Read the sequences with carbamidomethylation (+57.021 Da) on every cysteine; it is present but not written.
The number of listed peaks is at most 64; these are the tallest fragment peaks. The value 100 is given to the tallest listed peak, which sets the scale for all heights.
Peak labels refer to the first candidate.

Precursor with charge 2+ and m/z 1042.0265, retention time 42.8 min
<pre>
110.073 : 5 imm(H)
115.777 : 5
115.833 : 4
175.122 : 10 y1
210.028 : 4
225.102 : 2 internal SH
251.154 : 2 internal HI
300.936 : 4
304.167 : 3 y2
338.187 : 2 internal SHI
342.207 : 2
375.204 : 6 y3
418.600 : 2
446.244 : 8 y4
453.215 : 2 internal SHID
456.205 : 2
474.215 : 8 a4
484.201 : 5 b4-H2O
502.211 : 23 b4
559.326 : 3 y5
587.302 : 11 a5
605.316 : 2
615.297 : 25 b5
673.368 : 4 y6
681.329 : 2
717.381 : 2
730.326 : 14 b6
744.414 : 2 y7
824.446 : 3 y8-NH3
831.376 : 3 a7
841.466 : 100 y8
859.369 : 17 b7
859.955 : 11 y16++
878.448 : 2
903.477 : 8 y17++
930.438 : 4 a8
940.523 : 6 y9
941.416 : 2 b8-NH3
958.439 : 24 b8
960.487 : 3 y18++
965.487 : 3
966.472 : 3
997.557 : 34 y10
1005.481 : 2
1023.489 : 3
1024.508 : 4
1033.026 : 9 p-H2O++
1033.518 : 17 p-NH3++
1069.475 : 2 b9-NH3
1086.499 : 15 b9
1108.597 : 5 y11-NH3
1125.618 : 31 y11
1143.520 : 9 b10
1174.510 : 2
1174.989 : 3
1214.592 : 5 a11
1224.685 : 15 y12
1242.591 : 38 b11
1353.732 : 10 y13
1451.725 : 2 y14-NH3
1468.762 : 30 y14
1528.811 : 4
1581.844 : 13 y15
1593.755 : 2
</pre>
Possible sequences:
- YNSHIDEVQGVPANLAAER (confident)
PTMs: none | Chemical formula: C89H139N27O31 | Theoretical neutral mass: 2082.0130 Da | Precursor error: +12.2 ppm | Matched intensity: 91% | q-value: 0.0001 | Protein match: Alcohol dehydrogenase (eutG, A0A1D2KHZ6) | Organism: Brochothrix thermosphacta | Measured neutral mass: 2082.038 Da | Residues the ladder does not order: none

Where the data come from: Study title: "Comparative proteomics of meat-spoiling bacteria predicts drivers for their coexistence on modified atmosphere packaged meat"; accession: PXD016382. Digested with trypsin. Instrument = Q Exactive HF-X; fragmentation = HCD.